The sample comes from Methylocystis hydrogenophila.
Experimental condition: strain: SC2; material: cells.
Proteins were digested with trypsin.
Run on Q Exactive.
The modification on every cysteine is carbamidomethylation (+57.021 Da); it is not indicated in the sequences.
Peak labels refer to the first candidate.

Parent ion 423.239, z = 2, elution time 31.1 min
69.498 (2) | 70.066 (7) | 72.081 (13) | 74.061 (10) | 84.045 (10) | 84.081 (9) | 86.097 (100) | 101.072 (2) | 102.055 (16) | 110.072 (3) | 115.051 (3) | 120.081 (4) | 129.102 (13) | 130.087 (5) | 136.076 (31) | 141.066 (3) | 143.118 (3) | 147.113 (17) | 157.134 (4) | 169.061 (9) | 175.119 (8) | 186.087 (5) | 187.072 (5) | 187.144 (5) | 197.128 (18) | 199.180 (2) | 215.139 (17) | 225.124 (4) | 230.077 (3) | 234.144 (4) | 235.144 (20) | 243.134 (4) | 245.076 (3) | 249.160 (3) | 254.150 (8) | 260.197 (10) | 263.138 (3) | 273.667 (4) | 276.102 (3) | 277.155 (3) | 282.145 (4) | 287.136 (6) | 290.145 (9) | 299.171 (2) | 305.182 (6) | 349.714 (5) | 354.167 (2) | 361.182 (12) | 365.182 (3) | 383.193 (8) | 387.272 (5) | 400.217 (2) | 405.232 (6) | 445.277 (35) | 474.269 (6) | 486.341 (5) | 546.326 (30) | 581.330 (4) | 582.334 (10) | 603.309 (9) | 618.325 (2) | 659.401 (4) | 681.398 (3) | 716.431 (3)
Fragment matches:
147.113: y(1) +K
260.197: y(2) +L
445.277: y(4) +GQ
546.326: y(5) +T
273.667: y(5)++
716.431: y(7) +GL
187.072: b(2) +EG
129.102: y(1)-H2O
130.087: y(1)-NH3
349.714: y(7)-H2O++
169.061: b(2)-H2O
282.145: b(3)-H2O
383.193: b(4)-H2O
102.055: a(1)
186.087: internal-GQ
187.144: internal-LT-CO
197.128: internal-LT-H2O
215.139: internal-LT
287.136: internal-TGQ
299.171: internal-GQL
400.217: internal-LTGQ
74.061: immonium T
84.045: immonium E-H2O
84.081: immonium K-NH3
86.097: immonium L/I
101.072: immonium Q
Call: EGLTGQLK [0.99]
Formula: C36H64N10O13 | Monoisotopic mass: 844.4654 Da | Cleavages seen: 6 of 7 | Protein: LysR family transcriptional regulator (EHO51_01440, A0A3G8MB57) | Observed mass: 844.463 Da | Order not fixed by the main ion series: G5-Q6